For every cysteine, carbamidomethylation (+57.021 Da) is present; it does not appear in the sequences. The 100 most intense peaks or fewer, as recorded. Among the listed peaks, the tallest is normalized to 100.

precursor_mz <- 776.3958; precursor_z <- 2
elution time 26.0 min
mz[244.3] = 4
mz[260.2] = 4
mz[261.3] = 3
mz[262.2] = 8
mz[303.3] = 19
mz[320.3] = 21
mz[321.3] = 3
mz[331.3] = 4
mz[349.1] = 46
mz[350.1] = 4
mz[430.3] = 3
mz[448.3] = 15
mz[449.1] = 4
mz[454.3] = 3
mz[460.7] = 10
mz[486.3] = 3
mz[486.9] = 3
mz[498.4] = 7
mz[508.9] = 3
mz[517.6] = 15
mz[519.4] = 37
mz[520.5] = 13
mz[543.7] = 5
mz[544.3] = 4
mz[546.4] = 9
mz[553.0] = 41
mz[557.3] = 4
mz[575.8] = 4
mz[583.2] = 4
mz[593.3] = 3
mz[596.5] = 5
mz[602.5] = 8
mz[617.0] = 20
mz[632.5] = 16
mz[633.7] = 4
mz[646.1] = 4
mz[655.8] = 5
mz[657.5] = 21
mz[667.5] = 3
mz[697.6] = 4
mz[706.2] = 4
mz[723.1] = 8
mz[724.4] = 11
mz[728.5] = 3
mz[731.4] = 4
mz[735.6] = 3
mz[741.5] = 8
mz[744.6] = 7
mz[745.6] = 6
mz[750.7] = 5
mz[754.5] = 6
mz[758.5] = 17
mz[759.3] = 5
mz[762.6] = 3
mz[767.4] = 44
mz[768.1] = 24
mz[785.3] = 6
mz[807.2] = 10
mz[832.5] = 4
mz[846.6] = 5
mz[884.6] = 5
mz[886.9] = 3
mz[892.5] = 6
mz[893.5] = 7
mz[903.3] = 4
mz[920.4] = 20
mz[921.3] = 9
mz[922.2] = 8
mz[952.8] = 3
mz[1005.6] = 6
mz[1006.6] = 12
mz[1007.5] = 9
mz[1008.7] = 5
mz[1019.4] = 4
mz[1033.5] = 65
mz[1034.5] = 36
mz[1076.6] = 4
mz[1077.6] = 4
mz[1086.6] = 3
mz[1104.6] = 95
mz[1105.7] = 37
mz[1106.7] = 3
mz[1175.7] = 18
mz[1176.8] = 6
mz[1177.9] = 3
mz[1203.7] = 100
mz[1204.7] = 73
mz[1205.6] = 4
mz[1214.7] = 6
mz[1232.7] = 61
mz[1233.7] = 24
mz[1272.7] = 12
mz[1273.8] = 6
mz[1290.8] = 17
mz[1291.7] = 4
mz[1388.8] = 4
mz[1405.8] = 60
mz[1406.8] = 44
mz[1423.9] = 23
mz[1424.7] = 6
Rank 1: YRPECTILAVSDK [confident, 99%]
Formula: C67H110N18O22S
Calculated mass: 1550.7763 Da
Intensity explained: 76%
Cleavages seen: 10 of 12
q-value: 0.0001
Residues whose order the peaks leave open: Y1-R2, P3-E4
Labelled peaks: b10 at 1203.7, b9 at 1104.6, b10 iso1 at 1204.7, b8 at 1033.5, y11 at 1232.7, b12 at 1405.8, y3 at 349.1, parent-H2O++ at 767.4, b12 iso1 at 1406.8, b9++ at 553.0, b9 iso1 at 1105.7, y5 at 519.4, b8 iso1 at 1034.5, y11 iso1 at 1233.7, b2 at 320.3, b7 at 920.4, y11++ at 617.0, b2-NH3 at 303.3, a10 at 1175.7, b11 at 1290.8, y6 at 632.5, y4 at 448.3, b8++ at 517.6, y5 iso1 at 520.5, y9 at 1006.6, b11-H2O at 1272.7, b7++ at 460.7, b6 at 807.2, y9 iso1 at 1007.5, b7 iso1 at 921.3, b4 at 546.4, y2 at 262.2, y11-H2O at 1214.7, y8 at 846.6, y6 iso1 at 633.7, y3 iso1 at 350.1, y3-H2O at 331.3, y2-H2O at 244.3, y4 iso1 at 449.1, b11 iso1 at 1291.7, a9 at 1076.6, y7-NH3 at 728.5, y4-H2O at 430.3, b9-H2O at 1086.6

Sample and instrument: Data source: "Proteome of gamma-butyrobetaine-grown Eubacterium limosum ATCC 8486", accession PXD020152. The sample was obtained from Eubacterium limosum. The proteins had been digested by trypsin. Data acquired on Orbitrap Fusion. Low-resolution MS/MS; allow 0.5 m/z on fragment masses.